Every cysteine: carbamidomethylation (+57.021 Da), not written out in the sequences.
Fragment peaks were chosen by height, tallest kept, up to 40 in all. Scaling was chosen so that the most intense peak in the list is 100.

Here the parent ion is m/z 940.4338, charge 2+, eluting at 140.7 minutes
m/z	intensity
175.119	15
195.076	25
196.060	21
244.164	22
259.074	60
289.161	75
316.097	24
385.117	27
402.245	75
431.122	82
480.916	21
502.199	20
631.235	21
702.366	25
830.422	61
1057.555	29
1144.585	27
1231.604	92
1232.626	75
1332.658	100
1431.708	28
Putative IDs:
  EM(+15.99)GDVTSSNIQNWLGGR (confidence 99%)
Calculated mass: 1878.8530 Da
Error: +0.0 ppm
Bonds covered: 10 of 16
From protein: Methyl-accepting chemotaxis protein PctA (pctA, G3XD24)
Organism: Pseudomonas aeruginosa
Observed mass: 1878.853 Da
Residues whose order the peaks leave open: E1-D4, N9-I10, N12-W13
What each peak is:
1332.658: y(12)
1231.604: y(11)
431.122: b(4)-H2O
289.161: y(3)
402.245: y(4)
830.422: y(7)
259.074: b(2)-H2O
1057.555: y(9)
1431.708: y(13)
1144.585: y(10)
702.366: y(6)
316.097: b(3)-H2O
631.235: b(6)-H2O
175.119: y(1)

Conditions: The sample originates from Pseudomonas aeruginosa PAO1. Proteomic study of how zinc availability affects Pseudomonas aeruginosa, comparing cultures grown in M9 minimal medium with or without 14.2 µM added Zn2+. Strain MPAO1 and a cntM knockout unable to make the zinc-complexing metabolite pseudopaline were used, with biological triplicates analysed by both DDA and DIA. Sample details: material: cells; medium: M9 minimal medium; time: 16 h (mid-log phase). The peptides come from proteins digested with trypsin. Mass spectrometer: Q Exactive.